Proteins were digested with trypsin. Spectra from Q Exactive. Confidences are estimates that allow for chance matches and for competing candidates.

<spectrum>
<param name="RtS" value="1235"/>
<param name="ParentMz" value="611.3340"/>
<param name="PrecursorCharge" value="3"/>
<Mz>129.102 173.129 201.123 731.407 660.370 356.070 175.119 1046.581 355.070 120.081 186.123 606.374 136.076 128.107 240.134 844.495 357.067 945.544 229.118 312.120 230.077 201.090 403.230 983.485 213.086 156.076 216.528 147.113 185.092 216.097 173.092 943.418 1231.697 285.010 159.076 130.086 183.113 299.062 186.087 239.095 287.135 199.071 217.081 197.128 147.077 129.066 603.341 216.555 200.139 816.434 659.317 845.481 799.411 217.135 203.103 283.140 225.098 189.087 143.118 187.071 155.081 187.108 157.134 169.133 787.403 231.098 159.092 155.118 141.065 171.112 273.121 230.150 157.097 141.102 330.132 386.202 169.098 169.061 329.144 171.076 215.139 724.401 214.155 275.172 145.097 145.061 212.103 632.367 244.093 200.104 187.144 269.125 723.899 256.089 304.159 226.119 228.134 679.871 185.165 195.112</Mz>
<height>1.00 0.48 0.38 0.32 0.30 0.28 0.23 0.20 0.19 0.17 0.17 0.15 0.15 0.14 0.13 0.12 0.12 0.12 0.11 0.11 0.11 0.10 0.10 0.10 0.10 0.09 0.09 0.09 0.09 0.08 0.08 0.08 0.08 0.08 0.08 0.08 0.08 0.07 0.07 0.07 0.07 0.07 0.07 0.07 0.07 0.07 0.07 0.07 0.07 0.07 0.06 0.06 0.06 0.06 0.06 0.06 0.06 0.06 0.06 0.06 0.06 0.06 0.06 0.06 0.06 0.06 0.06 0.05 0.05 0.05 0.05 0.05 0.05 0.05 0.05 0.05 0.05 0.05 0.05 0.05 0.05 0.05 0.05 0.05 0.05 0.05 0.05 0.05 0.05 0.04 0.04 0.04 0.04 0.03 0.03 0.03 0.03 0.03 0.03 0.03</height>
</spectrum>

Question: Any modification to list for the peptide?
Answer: No, none.

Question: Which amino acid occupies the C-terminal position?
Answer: R, that is, arginine.

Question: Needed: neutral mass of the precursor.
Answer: 1830.980 Da, from (m/z − 1.00728) × 3.

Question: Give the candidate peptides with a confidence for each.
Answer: VTGQSGAGKTTLAGSIVER - 0.99

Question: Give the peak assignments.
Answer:
* 173.13 = a2
* 175.12 = y1
* 183.11 = b2-H2O
* 186.09 = int GAG
* 201.12 = b2
* 216.10 = int SGA
* 230.15 = a3
* 240.13 = b3-H2O
* 273.12 = int GQS
* 287.14 = y2-NH3
* 304.16 = y2
* 386.20 = b4
* 403.23 = y3
* 603.34 = y5
* 660.37 = y6
* 723.90 = y15²⁺
* 724.40 = y15²⁺+i
* 731.41 = y7
* 816.43 = y17²⁺
* 844.50 = y8
* 945.54 = y9
* 1046.58 = y10
* 1231.70 = y12

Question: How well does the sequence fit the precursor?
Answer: Against the calculated m/z of 611.3339, the error is +0.1 ppm.